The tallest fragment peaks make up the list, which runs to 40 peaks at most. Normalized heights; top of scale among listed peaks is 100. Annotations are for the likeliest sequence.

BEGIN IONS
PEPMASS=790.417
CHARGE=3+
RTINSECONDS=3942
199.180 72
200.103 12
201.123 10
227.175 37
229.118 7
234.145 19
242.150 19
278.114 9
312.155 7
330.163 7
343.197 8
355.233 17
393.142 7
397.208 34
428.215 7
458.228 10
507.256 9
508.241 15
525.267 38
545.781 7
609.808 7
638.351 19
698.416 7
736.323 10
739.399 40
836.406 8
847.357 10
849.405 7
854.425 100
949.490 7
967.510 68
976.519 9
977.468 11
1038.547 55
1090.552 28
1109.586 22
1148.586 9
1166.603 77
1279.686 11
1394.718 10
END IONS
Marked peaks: 234.145 [y2]; 397.208 [y3]; 525.267 [y4]; 638.351 [y5]; 739.399 [y6]; 854.425 [y7]; 967.510 [y8]; 1038.547 [y9]; 1109.586 [y10]; 1166.603 [y11]; 1279.686 [y12]; 1394.718 [y13]; 227.175 [b2]; 355.233 [b3]; 698.416 [b5]; 1090.552 [b8]; 545.781 [b8^2+]; 507.256 [y4-H2O]; 508.241 [y4-NH3]; 1148.586 [y11-H2O]; 199.180 [a2]; 200.103 [int(GAA)]; 201.123 [int(DI-CO)]; 229.118 [int(DI)]; 242.150 [int(LQ)]; 278.114 [int(NY)]; 312.155 [int(LDT-H2O)]; 330.163 [int(LDT)]; 343.197 [int(LQT)]; 393.142 [int(NYD)]; 458.228 [int(DTIQ)]
Proposed peptides: {"LLQTK(gg)NYDIGAALDTIQYSK": 0.99}
Elemental formula: C105H169N27O35; Calculated monoisotopic mass: 2368.2274 Da; Bonds covered: 15 of 19; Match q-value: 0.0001; Taxon: Mus musculus; Observed mass: 2368.229 Da

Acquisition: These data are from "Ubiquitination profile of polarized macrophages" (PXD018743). The sample material stems from Mus musculus. Recorded for this sample: material: macrophages; treatment: vehicle (PBS); extract: K-ε-GG ubiquitin remnant peptide enrichment. Digestion protease: trypsin. Peptides were fragmented with HCD and the spectra were recorded on Q Exactive.